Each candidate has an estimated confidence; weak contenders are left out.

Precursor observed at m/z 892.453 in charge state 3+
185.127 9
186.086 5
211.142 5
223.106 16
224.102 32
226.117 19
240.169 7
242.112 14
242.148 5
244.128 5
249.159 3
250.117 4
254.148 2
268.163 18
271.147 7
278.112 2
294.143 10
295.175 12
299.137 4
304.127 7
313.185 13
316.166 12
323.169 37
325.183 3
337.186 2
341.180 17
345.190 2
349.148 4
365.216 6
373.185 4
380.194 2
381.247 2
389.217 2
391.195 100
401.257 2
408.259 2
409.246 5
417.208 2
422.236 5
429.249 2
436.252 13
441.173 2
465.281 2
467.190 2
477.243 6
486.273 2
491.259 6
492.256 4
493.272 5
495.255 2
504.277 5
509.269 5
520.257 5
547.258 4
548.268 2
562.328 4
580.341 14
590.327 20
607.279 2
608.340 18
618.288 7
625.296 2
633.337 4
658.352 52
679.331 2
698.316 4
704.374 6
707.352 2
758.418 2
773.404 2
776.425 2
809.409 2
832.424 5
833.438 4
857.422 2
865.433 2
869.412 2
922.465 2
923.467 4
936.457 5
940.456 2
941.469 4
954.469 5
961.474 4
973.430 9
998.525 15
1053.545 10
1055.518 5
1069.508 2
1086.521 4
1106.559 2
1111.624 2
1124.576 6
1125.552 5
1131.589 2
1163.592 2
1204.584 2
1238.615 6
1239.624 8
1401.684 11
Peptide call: LAMLGFASYVANYYIPGSVPGLPAGF
Match probability: 90%
Protein: Uncharacterized protein (PTTT1_LOCUS23007, A0A8J9S702) | Residues: 123-148 | Residues whose order the peaks leave open: L1-A2, S8-Y9, Y14-I15, P16-V19, P20-G21, G25-F26
Explained peaks: [(223.106, "y2"), (294.143, "y3"), (391.195, "y4"), (504.277, "y5"), (658.352, "y7"), (998.525, "y11"), (185.127, "b2"), (316.166, "b3"), (429.249, "b4"), (486.273, "b5"), (633.337, "b6"), (704.374, "b7"), (954.469, "b9"), (1053.545, "b10"), (1124.576, "b11"), (1238.615, "b12"), (1401.684, "b13"), (373.185, "y4-18"), (773.404, "b8-18"), (936.457, "b9-18"), (1106.559, "b11-18"), (401.257, "a4"), (224.102, "int PGS-18"), (226.117, "int PAG"), (242.112, "int PGS"), (244.128, "int GSV"), (254.148, "int VPG"), (268.163, "int IPG"), (341.180, "int PGSV"), (349.148, "int ANY"), (365.216, "int PGLP"), (389.217, "int LGFA"), (436.252, "int PGLPA"), (441.173, "int NYY"), (493.272, "int PGLPAG"), (495.255, "int PGSVPG"), (1239.624, "b12+i")]

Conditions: The sample was sourced from Phaeodactylum tricornutum. Experimental condition: material: cells. Peptides were generated by digestion with trypsin. Acquisition instrument: Q Exactive Plus.